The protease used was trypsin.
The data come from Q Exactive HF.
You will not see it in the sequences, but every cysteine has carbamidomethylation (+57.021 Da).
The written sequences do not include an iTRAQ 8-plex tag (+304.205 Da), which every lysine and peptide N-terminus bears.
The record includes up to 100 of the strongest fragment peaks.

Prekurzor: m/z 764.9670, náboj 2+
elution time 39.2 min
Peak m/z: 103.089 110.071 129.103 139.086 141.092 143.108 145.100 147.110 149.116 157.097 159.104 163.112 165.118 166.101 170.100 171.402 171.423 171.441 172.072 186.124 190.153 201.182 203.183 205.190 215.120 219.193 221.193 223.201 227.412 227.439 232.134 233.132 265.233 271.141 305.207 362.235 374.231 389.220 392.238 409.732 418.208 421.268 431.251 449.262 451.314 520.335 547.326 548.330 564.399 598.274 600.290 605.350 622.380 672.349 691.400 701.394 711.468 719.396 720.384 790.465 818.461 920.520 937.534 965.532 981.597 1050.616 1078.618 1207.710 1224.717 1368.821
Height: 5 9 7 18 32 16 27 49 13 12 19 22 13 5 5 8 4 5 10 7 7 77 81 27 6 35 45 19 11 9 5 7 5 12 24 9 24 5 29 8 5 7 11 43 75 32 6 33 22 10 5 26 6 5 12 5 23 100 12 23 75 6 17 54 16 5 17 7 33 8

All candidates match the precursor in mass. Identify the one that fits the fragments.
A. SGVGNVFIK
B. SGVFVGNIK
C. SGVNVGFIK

The answer is SGVGNVFIK, option A. A count of matched b and y ions gives 12 for A, 8 for B and 10 for C.

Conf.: confident
Matched peaks: b1 at 392.24, int. GNVF at 418.21, a2 at 421.27, b2-H2O at 431.25, b2 at 449.26, y1 at 451.31, a3 at 520.34, b3 at 548.33, y2 at 564.40, b4 at 605.35, a5 at 691.40, b5-H2O at 701.39, y3 at 711.47, b5 at 719.40, a6 at 790.47, b6 at 818.46, a7 at 937.53, b7 at 965.53, y6 at 981.60, a8 at 1050.62, b8 at 1078.62